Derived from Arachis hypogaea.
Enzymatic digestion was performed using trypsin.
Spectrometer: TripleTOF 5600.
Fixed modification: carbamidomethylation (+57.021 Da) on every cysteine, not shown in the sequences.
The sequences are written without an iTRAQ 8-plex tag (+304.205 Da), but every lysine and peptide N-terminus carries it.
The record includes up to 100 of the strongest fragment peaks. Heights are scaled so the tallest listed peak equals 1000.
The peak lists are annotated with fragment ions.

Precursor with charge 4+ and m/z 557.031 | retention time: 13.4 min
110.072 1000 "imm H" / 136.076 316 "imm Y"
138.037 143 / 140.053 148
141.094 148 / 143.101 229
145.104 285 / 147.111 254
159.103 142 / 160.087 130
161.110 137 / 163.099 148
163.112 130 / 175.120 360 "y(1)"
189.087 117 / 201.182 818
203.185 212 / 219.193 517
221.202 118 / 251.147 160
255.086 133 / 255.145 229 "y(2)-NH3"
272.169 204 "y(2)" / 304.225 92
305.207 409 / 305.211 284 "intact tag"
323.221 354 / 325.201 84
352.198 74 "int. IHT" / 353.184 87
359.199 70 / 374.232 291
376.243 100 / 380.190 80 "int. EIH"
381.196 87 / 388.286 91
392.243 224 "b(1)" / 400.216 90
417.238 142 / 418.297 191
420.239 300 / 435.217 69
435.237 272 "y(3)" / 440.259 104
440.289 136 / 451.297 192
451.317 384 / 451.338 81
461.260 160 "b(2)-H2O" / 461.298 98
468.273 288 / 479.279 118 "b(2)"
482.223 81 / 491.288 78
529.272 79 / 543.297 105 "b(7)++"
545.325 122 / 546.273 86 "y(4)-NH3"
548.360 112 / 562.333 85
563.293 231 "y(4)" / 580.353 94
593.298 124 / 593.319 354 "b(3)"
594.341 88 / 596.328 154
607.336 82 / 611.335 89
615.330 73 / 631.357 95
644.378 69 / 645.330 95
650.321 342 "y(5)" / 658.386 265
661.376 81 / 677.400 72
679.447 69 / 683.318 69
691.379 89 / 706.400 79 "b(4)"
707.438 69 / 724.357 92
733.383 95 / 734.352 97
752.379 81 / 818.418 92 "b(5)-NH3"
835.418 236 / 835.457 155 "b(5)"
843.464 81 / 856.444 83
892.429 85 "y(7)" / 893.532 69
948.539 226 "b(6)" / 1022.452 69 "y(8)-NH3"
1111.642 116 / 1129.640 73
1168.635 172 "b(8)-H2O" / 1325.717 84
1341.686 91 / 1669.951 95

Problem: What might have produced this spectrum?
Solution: SSNIEIHTFNQSQYPR (99%)

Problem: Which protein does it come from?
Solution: UTP--glucose-1-phosphate uridylyltransferase (Ahy_A03g011249, A0A445DQ58), residues 158 to 173 (not unique: other genes encoding it, 1).

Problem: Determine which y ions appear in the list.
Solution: y1, y2, y3, y4, y5 and y7.

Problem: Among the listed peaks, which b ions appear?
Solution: b1, b2, b3, b4, b5, b6 and b7.

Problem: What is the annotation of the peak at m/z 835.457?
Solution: What appears at m/z 835.457 is b(5), namely the first 5 residues (SSNIE), charge 1+.